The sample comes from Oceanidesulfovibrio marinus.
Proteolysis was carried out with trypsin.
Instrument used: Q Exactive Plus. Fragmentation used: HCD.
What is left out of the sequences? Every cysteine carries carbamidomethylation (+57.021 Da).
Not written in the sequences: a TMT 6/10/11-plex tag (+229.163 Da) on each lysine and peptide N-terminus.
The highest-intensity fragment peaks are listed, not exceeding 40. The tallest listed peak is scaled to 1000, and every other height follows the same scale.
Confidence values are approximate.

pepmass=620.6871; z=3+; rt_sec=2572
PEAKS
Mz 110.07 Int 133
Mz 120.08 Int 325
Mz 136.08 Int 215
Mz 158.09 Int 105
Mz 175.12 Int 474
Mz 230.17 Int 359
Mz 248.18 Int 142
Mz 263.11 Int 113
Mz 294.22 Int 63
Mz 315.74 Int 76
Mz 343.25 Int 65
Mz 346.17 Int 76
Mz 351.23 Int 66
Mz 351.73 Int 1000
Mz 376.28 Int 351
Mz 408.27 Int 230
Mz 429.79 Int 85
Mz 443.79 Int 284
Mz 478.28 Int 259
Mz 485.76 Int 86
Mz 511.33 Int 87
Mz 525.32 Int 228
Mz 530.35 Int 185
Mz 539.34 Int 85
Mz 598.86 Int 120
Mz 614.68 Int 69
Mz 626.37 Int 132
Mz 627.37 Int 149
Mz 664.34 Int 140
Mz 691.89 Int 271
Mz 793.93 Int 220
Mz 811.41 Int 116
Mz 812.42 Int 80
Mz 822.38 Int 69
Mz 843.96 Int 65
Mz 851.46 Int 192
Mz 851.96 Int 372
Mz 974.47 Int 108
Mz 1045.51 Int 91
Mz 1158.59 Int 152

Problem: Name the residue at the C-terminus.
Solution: Arginine (R)

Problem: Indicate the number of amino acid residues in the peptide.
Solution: Residues: 12.

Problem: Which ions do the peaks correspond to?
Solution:
175.12 y1+
478.28 y4+
664.34 y6+
811.41 y7+
974.47 y8+
1045.51 y9+
1158.59 y10+
294.22 b1++
351.73 b2++
408.27 b3++
443.79 b4++
525.32 b5++
598.86 b6++
627.37 b7++
691.89 b8++
793.93 b10++
158.09 y1-NH3+
614.68 parent-H2O+++
120.08 F immonium
136.08 Y immonium
230.17 cleaved tag

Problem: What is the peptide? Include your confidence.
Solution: KDLAYFGEFGVR - 0.99

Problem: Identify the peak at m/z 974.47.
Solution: m/z: 974.47 | Ion: y8+ | Description: the last 8 residues (YFGEFGVR), charge 1+